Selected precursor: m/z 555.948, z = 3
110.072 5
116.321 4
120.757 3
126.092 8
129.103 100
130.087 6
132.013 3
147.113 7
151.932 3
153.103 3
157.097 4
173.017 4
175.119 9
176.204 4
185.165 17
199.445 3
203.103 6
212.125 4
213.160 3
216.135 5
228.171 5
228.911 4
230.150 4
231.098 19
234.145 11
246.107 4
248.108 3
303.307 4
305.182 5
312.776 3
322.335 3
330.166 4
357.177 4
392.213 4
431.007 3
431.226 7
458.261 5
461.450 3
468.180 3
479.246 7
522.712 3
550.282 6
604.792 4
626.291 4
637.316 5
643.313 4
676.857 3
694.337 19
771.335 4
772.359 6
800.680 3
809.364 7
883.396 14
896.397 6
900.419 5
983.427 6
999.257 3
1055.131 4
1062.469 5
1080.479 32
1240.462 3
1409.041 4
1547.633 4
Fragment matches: 147.11 y1+; 234.15 y2+; 305.18 y3+; 392.21 y4+; 479.25 y5+; 550.28 y6+; 637.32 y7+; 694.34 y8+; 809.36 y9+; 896.40 y10+; 983.43 y11+; 1080.48 y12+; 604.79 y13++; 230.15 b2+; 458.26 b4+; 129.10 y1-H2O+; 130.09 y1-NH3+; 216.14 y2-H2O+; 1062.47 y12-H2O+; 246.11 int. SAS; 330.17 int. TEV
Proposed sequence: KTEVKPSSN(deam)GSASSASK (prob. 0.99)
Modified residues: deamidation on N9
Matched intensity: 54%
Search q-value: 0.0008
Source protein: Trimeric intracellular cation channel type B (Tmem38b, Q9DAV9)
Residues: 259-275
Observed mass: 1664.822 Da
Order not fixed by the main ion series: K1-T2, E3-V4

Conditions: The origin of the sample is Mus musculus. Proteins were cut into peptides with trypsin. Acquisition details: instrument Q Exactive HF, fragmentation HCD.